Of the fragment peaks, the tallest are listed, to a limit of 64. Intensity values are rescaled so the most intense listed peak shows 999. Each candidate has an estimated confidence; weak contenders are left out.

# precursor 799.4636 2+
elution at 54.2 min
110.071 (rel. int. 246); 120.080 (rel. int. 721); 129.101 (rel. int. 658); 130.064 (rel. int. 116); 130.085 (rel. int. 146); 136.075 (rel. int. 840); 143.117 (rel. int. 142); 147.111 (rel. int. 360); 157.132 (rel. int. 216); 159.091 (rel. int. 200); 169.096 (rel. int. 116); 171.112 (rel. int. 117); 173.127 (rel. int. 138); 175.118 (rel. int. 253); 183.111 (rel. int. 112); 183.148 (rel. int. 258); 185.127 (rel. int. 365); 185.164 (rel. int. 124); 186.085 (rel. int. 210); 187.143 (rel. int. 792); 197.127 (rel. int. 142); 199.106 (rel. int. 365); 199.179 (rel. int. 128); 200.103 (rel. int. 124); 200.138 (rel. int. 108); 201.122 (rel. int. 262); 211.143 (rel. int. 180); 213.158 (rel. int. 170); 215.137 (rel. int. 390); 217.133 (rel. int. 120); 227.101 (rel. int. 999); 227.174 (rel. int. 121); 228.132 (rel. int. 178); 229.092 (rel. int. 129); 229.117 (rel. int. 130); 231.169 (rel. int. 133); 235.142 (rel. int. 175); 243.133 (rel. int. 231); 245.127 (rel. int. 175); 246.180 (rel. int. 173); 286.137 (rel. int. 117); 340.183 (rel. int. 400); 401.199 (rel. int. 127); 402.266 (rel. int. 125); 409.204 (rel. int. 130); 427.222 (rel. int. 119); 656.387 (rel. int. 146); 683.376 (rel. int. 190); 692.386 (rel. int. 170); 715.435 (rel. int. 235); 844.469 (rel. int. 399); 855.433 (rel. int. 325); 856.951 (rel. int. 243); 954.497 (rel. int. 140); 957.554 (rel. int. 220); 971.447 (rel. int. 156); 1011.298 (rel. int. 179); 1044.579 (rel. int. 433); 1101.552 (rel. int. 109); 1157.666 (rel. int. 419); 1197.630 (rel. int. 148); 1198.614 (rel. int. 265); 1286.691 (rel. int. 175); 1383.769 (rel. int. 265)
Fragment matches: y1 147.111, y2 246.180, y4 402.266, y7 715.435, y8 844.469, y9 957.554, y10 1044.579, y11 1157.666, y12 1286.691, y13 1383.769, y13++ 692.386, b2 215.137, b9 954.497, y1-H2O 129.101, y1-NH3 130.085, y13-H2O++ 683.376, b2-H2O 197.127, a2 187.143, EGV internal 286.137, LPE internal 340.183, SLEA internal 401.199
Proposed peptides:
#1 TLPELSLEALEGVVK (90%)
Modifications: none | Molecular formula: C72H124N16O24 | Calculated monoisotopic mass: 1596.8974 Da | Precursor error: +9.5 ppm | Order not shown by the fragments: T1-L2, L10-E11, G12-V13

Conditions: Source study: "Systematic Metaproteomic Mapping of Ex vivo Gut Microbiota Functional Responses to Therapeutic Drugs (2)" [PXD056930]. Digestion protease: trypsin. The peptide ions were fragmented by HCD; the mass spectrometer was Orbitrap Exploris 480.